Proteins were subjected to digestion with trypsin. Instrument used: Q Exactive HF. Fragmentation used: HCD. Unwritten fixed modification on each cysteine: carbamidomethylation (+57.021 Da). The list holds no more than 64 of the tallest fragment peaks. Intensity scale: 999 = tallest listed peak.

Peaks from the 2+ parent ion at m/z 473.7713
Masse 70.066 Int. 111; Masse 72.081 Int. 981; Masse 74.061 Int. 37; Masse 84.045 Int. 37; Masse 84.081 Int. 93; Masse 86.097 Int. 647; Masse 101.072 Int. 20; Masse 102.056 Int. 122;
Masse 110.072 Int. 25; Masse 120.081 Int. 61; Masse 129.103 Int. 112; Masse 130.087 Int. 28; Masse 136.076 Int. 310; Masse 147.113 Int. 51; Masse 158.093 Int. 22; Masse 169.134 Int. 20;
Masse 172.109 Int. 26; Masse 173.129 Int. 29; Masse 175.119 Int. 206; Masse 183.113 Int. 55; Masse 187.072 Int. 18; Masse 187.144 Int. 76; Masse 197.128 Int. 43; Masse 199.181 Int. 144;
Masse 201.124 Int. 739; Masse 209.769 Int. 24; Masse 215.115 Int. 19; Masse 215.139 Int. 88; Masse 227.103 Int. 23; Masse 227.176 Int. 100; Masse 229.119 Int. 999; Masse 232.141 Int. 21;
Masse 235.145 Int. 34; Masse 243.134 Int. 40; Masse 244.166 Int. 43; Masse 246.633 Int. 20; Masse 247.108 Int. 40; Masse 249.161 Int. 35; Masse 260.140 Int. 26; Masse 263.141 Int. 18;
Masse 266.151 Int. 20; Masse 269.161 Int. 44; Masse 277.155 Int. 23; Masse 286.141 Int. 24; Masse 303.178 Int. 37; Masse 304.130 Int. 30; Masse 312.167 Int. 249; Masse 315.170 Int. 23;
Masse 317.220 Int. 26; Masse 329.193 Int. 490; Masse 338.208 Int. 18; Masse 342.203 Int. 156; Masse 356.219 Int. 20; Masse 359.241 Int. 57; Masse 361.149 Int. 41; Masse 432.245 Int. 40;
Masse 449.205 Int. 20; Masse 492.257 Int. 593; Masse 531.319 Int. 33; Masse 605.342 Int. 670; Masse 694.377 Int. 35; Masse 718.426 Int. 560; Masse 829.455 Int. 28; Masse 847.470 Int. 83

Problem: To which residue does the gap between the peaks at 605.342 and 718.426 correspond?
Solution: The two peaks differ by 113.084; this matches leucine or isoleucine (L/I), residue mass 113.084.

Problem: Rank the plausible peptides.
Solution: VEILYPGR (prob. 0.99)

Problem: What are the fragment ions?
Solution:
229.12  b2
72.08  imm. V
201.12  a2
605.34  y5
86.10  imm. L/I
492.26  y4
718.43  y6
329.19  y3
136.08  imm. Y
312.17  y3-NH3
175.12  y1
342.20  b3
199.18  int IL-CO
102.06  imm. E
70.07  imm. P
227.18  int IL
215.14  int EI-CO
847.47  y7
243.13  int EI
84.05  imm. E-H2O
303.18  y5^2
249.16  int LY-CO
829.46  y7-H2O
277.16  int LY
158.09  y1-NH3
232.14  y2
246.63  y4^2
356.22  int EIL
215.12  y2-NH3
338.21  int EIL-H2O

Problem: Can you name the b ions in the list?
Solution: b2 and b3.